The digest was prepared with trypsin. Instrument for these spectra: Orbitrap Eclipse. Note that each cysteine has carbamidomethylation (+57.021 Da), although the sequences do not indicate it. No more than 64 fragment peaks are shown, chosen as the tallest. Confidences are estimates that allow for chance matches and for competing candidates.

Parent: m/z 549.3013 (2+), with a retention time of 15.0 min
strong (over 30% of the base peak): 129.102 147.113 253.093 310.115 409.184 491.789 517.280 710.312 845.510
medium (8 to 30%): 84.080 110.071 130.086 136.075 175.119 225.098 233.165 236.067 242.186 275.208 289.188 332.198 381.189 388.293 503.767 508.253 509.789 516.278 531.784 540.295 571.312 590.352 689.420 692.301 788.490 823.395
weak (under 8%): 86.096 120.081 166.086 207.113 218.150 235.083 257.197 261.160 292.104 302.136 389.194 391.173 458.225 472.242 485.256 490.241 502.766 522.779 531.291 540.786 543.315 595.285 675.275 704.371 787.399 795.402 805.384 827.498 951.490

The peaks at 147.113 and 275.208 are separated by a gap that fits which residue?
The spacing of 128.095 matches lysine (K), whose residue mass is 128.095.

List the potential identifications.
1. DHGVVSDLKK [firm, 99%]

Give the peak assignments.
  84.080 immonium K-NH3
  86.096 immonium L/I
  110.071 immonium H
  129.102 y1-H2O
  130.086 y1-NH3
  147.113 y1
  225.098 a2
  235.083 b2-H2O
  242.186 int. LK
  253.093 b2
  257.197 y2-H2O
  275.208 y2
  292.104 b3-H2O
  302.136 int. VSD
  310.115 b3
  381.189 a4
  388.293 y3
  391.173 b4-H2O
  409.184 b4
  490.241 b5-H2O
  491.789 y9(2+)
  508.253 b5
  540.295 parent-H2O(2+)
  540.786 parent-NH3(2+)
  590.352 y5
  595.285 b6
  689.420 y6
  692.301 b7-H2O
  710.312 b7
  788.490 y7
  795.402 a8
  805.384 b8-H2O
  823.395 b8
  827.498 y8-H2O
  845.510 y8
  951.490 b9